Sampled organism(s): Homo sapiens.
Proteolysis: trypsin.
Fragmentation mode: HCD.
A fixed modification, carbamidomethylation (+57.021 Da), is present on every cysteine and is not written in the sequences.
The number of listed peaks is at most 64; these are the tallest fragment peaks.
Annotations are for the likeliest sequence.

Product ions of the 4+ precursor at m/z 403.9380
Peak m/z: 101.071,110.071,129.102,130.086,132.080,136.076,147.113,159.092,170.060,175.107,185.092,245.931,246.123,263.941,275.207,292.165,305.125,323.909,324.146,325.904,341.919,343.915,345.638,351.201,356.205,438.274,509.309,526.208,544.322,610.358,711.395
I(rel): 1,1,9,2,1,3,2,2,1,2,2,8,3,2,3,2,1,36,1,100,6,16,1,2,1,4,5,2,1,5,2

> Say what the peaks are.
101.07 [imm Q], 110.07 [imm H], 129.10 [y1-H2O], 130.09 [y1-NH3], 136.08 [imm Y], 147.11 [y1], 159.09 [imm W], 246.12 [a2], 275.21 [y2], 356.21 [y6++], 438.27 [y3], 509.31 [y4], 526.21 [b4], 610.36 [y5], 711.40 [y6]

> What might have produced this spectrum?
- SWHDM[+15.9949]QTTTAYKK	90%